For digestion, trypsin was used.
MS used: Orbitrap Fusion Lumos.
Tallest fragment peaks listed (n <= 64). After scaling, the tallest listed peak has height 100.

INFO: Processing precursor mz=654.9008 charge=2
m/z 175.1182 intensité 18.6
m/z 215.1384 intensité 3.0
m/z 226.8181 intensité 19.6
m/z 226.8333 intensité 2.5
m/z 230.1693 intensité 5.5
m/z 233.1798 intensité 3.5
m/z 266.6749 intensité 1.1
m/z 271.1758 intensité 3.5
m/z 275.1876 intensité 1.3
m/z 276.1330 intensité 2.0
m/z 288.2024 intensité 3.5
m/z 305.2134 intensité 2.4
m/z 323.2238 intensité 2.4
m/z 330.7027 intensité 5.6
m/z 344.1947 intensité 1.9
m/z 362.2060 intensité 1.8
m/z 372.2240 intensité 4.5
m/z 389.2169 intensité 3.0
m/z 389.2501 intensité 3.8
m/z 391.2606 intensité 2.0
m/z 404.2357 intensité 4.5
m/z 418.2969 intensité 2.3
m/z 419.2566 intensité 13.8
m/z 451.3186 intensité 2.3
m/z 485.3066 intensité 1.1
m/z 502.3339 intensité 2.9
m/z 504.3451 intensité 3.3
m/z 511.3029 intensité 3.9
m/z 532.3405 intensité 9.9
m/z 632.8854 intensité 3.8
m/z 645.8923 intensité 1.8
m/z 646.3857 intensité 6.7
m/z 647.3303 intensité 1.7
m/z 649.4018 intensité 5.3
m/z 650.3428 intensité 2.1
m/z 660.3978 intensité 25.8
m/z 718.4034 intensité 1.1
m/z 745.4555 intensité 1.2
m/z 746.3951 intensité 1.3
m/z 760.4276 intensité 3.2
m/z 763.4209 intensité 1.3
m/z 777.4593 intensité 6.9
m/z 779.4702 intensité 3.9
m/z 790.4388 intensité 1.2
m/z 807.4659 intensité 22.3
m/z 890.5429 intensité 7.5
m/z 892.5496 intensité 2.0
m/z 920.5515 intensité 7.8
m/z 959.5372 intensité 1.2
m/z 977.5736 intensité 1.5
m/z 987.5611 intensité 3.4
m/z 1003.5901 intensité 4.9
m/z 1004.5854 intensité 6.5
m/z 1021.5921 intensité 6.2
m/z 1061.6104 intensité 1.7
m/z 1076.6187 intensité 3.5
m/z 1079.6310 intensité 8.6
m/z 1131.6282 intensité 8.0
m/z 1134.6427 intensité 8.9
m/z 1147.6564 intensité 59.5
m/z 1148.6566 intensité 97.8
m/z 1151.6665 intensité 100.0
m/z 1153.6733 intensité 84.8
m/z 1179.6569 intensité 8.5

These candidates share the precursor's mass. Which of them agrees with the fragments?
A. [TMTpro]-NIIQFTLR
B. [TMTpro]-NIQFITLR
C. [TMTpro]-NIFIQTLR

Chosen: B ([TMTpro]-NIQFITLR). For the b and y ions, the match counts are 9 for A, 13 for B and 9 for C.

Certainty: 0.99
Peak identities:
b3: 660.40
b4: 807.47
y1: 175.12
b1: 419.26
b2: 532.34
b5: 920.55
y7: 890.54
y6: 777.46
precursor-17(2+): 646.39
b6: 1021.59
y5: 649.40
b6-18: 1003.59
y3-17: 372.22
a4: 779.47
y3: 389.25
y2: 288.20
y2-17: 271.18
a2: 504.35
y6-17: 760.43
int IQF: 389.22
y4: 502.33
intact tag: 305.21
a5: 892.55
a1: 391.26
int FIT-18: 344.19
int FIT: 362.21
precursor-18(2+): 645.89
b4-17: 790.44
y4-17: 485.31